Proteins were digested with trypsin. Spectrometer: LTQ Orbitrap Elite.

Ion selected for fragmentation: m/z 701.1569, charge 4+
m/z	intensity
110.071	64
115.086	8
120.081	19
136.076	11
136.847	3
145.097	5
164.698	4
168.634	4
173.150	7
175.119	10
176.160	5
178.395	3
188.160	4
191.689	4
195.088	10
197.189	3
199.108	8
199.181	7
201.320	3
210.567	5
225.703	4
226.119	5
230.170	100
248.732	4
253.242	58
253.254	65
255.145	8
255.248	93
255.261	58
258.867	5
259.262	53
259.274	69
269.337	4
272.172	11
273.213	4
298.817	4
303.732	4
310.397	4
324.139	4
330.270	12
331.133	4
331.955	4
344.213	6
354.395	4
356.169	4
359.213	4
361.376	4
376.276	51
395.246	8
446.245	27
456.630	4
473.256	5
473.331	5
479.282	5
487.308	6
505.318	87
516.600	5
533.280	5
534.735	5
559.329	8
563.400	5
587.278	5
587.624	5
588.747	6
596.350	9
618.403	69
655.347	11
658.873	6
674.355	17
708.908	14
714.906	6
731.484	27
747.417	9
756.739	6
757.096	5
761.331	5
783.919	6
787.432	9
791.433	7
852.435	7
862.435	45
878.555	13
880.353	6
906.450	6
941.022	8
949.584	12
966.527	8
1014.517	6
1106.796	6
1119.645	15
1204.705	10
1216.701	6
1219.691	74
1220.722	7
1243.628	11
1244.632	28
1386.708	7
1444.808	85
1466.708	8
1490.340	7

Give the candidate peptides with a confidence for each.
1) [TMT6plex]-TDITSDK[TMT6plex]PQHGITAFLIEK[TMT6plex] | 0.99

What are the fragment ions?
230.170 (cleaved tag); 505.318 (y2+); 1444.808 (b9+); 1219.691 (b7+); 618.403 (y3+); 110.071 (imm. H); 376.276 (y1+); 862.435 (b6+); 731.484 (y4+); 446.245 (b2+); 120.081 (imm. F); 878.555 (y5+); 949.584 (y6+); 559.329 (b3+); 791.433 (b10++); 487.308 (y2-H2O+); 658.873 (b8++); 533.280 (int. PQHGI)

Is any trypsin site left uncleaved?
None.

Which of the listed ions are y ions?
y1, y2, y3, y4, y5 and y6.